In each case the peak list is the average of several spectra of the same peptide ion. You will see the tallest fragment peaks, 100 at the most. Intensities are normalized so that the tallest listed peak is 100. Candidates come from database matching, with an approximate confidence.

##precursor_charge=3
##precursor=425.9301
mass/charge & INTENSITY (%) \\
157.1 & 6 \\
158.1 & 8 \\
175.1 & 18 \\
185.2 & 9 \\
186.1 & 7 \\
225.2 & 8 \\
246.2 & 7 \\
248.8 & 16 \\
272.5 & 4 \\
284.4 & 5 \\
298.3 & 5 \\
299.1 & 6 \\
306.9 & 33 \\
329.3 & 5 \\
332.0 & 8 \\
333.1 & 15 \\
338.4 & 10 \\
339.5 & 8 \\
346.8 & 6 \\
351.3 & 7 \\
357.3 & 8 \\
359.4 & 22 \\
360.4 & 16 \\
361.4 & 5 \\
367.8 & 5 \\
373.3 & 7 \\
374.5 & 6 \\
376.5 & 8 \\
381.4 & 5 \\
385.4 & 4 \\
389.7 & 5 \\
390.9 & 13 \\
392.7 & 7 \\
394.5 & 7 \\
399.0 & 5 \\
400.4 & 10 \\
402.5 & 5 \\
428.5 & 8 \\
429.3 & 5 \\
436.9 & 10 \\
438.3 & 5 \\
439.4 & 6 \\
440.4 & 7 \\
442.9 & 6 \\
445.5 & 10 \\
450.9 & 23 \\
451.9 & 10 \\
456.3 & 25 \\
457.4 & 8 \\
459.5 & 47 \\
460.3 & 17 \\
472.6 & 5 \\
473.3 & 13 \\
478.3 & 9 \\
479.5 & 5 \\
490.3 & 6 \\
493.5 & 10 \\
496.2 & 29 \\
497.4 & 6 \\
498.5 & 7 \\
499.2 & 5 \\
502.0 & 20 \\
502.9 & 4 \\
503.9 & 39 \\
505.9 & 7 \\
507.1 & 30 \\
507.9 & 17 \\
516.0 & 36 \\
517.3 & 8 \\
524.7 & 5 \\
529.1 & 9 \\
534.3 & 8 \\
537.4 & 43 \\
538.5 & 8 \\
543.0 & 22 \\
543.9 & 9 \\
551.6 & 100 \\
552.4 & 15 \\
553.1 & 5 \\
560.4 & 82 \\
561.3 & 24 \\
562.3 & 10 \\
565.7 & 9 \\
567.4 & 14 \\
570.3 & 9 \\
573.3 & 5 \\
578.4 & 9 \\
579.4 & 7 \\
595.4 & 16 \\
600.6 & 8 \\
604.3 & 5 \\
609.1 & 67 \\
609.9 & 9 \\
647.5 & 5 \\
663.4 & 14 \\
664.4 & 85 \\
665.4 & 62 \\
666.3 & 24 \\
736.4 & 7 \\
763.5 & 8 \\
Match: RLSVRPAHLAR (high)
Modified residues: none
Chemical formula: C55H98N22O13
Calculated monoisotopic mass: 1274.7684 Da
Matched intensity: 40%
Bonds covered: 10 of 10
Protein match: Protein YciI (yciI, P0AB55)
Protein's organism: Escherichia coli
Order not shown by the fragments: none
Assigned peaks:
b10++	551.6
y6+	664.4
y10++	560.4
b8++	459.5
y9++	503.9
b9++	516.0
b5++	306.9
y4+	496.2
b4+	456.3
y1+	175.1
y4++	248.8
y5+	567.4
b7++	390.9
y4-H2O+	478.3
y1-NH3+	158.1
b4+ 13C	457.4
b3+	357.3
y2+	246.2
y4+ 13C	497.4
y1-H2O+	157.1
b4-H2O+	438.3

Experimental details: Sample: Escherichia coli. MS/MS fragmentation: CID. Fragment m/z values are accurate only to about 0.5.